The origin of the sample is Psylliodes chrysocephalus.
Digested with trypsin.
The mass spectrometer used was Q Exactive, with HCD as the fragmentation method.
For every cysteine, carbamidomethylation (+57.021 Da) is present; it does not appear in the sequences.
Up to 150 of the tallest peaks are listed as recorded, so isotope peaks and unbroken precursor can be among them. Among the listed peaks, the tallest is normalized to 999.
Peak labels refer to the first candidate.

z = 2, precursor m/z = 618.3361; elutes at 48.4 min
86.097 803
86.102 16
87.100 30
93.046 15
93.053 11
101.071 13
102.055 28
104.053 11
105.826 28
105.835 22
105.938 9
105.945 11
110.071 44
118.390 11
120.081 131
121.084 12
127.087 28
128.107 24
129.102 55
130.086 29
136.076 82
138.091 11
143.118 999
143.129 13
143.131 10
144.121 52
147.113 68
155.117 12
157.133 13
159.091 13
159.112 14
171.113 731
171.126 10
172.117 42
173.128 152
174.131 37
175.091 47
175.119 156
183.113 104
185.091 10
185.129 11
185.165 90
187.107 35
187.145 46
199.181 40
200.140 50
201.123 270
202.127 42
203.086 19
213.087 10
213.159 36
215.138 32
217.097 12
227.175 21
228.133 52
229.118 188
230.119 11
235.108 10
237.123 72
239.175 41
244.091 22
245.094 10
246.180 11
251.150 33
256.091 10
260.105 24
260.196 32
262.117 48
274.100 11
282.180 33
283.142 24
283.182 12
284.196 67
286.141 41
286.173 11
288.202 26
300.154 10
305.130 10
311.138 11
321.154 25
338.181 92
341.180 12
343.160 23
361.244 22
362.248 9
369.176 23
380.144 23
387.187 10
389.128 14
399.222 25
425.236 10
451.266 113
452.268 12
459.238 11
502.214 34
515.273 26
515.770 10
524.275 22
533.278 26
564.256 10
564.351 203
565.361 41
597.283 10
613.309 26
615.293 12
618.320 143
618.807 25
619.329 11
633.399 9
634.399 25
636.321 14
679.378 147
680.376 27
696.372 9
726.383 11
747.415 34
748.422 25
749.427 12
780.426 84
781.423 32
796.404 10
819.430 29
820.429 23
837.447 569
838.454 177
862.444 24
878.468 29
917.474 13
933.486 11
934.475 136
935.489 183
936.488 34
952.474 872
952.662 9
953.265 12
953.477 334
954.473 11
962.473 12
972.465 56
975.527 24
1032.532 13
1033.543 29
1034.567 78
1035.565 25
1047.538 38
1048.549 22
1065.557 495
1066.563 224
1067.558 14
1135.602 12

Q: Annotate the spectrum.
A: 175.119 [y1 +R], 338.181 [y2 +Y], 451.266 [y3 +L], 564.351 [y4 +I], 679.378 [y5 +D], 780.426 [y6 +T], 837.447 [y7 +G], 952.474 [y8 +D], 1065.557 [y9 +I], 533.278 [y9^2], 171.113 [b2 +AV], 284.196 [b3 +I], 399.222 [b4 +D], 321.154 [y2-NH3], 819.430 [y7-H2O], 1047.538 [y9-H2O], 524.275 [y9-H2O^2], 143.118 [a2], 185.165 [int VI-CO], 199.181 [int IL-CO], 201.123 [int ID-CO], 213.159 [int VI], 227.175 [int IL], 229.118 [int ID], 286.141 [int IDG], 387.187 [int IDGT], 389.128 [int DGTD], 86.097 [imm L/I], 136.076 [imm Y], 87.100 [imm L/I isotope], 144.121 [a2 isotope], 172.117 [b2 isotope], 202.127 [int ID-CO isotope], 230.119 [int ID isotope], 452.268 [y3 isotope], 680.376 [y5 isotope], 781.423 [y6 isotope], 820.429 [y7-H2O isotope], 838.454 [y7 isotope], 953.477 [y8 isotope], 954.473 [y8 2nd isotope], 1048.549 [y9-H2O isotope], 1066.563 [y9 isotope], 1067.558 [y9 2nd isotope]

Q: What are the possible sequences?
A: AVIDGTDILYR - 99%

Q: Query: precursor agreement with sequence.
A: Using the theoretical m/z of 618.3352, one obtains an error of +1.5 ppm.

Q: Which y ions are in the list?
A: y1, y2, y3, y4, y5, y6, y7, y8 and y9.